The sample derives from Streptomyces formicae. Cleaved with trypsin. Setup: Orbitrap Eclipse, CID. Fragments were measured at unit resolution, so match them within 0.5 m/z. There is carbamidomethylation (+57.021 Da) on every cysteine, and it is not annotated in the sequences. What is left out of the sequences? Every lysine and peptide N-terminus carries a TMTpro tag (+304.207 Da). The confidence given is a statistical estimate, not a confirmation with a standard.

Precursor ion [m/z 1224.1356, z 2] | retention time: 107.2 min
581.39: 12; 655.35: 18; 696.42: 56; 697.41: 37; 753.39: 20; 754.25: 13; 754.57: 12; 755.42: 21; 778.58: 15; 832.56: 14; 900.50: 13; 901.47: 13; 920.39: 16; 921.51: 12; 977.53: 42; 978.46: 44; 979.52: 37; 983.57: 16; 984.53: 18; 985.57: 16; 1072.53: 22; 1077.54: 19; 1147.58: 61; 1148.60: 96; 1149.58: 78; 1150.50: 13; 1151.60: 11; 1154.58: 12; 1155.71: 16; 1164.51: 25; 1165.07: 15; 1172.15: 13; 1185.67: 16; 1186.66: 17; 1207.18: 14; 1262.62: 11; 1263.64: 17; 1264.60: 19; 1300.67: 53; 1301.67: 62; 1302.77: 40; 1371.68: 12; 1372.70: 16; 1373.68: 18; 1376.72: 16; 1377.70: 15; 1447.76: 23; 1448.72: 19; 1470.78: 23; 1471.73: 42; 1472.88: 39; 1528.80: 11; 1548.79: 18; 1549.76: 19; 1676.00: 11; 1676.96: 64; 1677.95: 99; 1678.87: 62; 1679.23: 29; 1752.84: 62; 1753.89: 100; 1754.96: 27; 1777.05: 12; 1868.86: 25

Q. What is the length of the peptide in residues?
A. Length: 19 residues.

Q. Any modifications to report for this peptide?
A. No, there is none to report.

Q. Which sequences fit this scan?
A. LYDGFTALDAVGPFEVLCR - 99%

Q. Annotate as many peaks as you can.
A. 581.39 = b(2) | 696.42 = b(3) | 753.39 = b(4) | 900.50 = b(5) | 920.39 = y(7) | 921.51 = y(7) 13C | 977.53 = y(8) | 983.57 = b(6)-18 | 984.53 = b(6)-17 | 1072.53 = b(7) | 1147.58 = y(10) | 1185.67 = b(8) | 1262.62 = y(11) | 1300.67 = b(9) | 1371.68 = b(10) | 1470.78 = b(11) | 1753.89 = b(14)-18 | 1754.96 = b(14)-18 13C

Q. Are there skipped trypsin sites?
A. It has none.

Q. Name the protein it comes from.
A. ThiJ/PfpI family protein (KY5_0869, A0A291Q318), residues 59 to 77.

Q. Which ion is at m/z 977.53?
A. The annotation at m/z 977.53 is y(8), which stands for the last 8 residues (GPFEVLCR), charge 1+.

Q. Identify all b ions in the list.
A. b2, b3, b4, b5, b7, b8, b9, b10 and b11.